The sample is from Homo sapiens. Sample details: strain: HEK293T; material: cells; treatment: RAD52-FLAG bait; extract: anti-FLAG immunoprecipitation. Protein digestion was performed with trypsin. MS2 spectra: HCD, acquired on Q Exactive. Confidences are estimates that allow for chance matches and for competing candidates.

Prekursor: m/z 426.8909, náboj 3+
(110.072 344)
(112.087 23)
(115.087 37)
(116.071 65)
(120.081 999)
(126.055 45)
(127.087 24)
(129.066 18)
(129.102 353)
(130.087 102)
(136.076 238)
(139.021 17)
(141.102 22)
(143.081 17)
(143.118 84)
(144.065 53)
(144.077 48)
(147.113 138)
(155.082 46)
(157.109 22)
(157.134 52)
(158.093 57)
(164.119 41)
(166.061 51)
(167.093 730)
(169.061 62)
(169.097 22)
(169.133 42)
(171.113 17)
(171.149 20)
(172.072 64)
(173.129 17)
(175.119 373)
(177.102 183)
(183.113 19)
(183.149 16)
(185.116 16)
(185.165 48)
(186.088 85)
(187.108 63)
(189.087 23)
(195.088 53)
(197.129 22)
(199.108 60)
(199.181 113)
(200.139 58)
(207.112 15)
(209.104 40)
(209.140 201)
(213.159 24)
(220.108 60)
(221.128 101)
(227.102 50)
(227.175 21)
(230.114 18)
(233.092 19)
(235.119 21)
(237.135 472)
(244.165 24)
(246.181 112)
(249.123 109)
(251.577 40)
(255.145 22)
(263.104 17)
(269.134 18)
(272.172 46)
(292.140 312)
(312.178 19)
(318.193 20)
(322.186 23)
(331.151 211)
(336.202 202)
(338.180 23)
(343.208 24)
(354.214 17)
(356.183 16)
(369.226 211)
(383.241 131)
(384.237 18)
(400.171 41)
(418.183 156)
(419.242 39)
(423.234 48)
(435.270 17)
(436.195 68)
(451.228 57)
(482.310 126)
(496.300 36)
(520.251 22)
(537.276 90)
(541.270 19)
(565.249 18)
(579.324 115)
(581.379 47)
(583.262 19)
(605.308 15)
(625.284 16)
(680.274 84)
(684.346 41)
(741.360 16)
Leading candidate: (cam)-HPGSFDVVHVK - 55%; else H(cam)PGSFDVVHVK - 20%
These differ only in where the modification sits.
Measured neutral mass: 1277.651 Da
Peak annotations (top candidate):
y1 +K	147.113
y2 +V	246.181
y3 +H	383.241
y4 +V	482.310
y5 +V	581.379
b1 +(cam)-H	195.088
b2 +P	292.140
b4 +GS	436.195
b5 +F	583.262
y1-H2O	129.102
y1-NH3	130.087
b3-H2O	331.151
b4-H2O	418.183
b5-H2O	565.249
b6-H2O	680.274
a1	167.093
internal PG-CO	127.087
internal PG	155.082
internal VH-CO	209.140
internal VH	237.135
internal FD	263.104
internal VVH	336.202
internal VVHV	435.270
internal DVVH	451.228
H immonium	110.072
F immonium	120.081